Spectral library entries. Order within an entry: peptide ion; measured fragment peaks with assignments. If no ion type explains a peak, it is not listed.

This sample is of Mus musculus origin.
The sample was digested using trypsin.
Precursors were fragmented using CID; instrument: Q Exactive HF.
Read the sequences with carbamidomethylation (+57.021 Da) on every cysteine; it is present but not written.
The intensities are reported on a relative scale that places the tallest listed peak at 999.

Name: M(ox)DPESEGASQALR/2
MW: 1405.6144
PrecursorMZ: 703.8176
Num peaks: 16
263.070 61 b2
359.240 21 y3
360.125 23 b3
489.168 89 b4
563.786 103 y11-H2O^2
574.333 98 y5
630.305 29 y12^2
645.374 66 y6
694.822 28 precursor-H2O^2
695.307 93 precursor-NH3^2
831.430 97 y8
833.308 47 b8
918.464 143 y9
1047.506 49 y10
1144.560 999 y11
1406.630 455 precursor
Estimated confidence: near certain, 99%

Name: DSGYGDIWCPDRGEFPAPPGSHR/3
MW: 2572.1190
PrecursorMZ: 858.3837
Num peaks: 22
395.154 146 a4
423.149 78 b4
553.284 119 y5
577.181 76 b6-H2O
595.200 224 b6
650.336 513 y6
680.292 67 a7
708.286 317 b7
818.425 605 y8
894.358 122 b8
965.495 86 y9
1054.405 78 b9
1519.748 418 y14
1679.775 511 y15
1755.704 121 b15
1865.854 574 y16
1923.798 108 b17
1978.937 228 y17
2093.973 263 y18
2150.992 558 y19
2314.069 138 y20
2573.135 999 precursor
Estimated confidence: near certain, 99%

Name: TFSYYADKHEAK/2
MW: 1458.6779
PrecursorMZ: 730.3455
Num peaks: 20
221.129 290 a2
249.120 483 b2
299.142 144 internal YY-CO
318.149 263 b3-H2O
327.136 133 internal YY
336.155 581 b3
481.211 416 b4-H2O
484.254 575 y4
499.218 163 b4
597.279 264 y10-H2O^2
606.290 817 y10^2
612.344 837 y5
727.378 408 y6
798.412 959 y7
961.480 678 y8
1124.547 340 y9
1193.556 628 y10-H2O
1211.573 787 y10
1212.579 999 y10 iso1
1242.543 579 b10
Estimated confidence: near certain, 99%